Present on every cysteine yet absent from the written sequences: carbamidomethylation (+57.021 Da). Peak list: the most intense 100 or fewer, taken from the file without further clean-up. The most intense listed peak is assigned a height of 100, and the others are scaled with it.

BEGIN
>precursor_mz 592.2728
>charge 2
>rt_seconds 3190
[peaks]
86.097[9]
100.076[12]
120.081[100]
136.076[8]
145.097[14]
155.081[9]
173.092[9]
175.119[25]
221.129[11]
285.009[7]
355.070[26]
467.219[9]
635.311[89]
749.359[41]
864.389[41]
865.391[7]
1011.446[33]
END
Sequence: ATFDNPAYER
Assignment confidence: 99%
Could also be: none
Mods: none; Formula: C52H74N14O18; Monoisotopic mass: 1182.5306 Da; Mass error: +0.4 ppm; Explained intensity: 86%
Peaks accounted for: y1 +R (175.119), y3 +YE (467.219), y5 +PA (635.311), y6 +N (749.359), y7 +D (864.389), y8 +F (1011.446), b2 +AT (173.092), b2-H2O (155.081), a2 (145.097), immonium F (120.081), immonium Y (136.076), y7 13C (865.391)

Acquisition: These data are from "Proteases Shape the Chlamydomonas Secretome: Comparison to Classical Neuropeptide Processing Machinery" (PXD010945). The sample derives from Chlamydomonas reinhardtii. Experimental condition: material: soluble secretome of mating gametes; extract: SDS-PAGE gel slice, tryptic digest. Proteins were subjected to digestion with trypsin. Run on Orbitrap Fusion.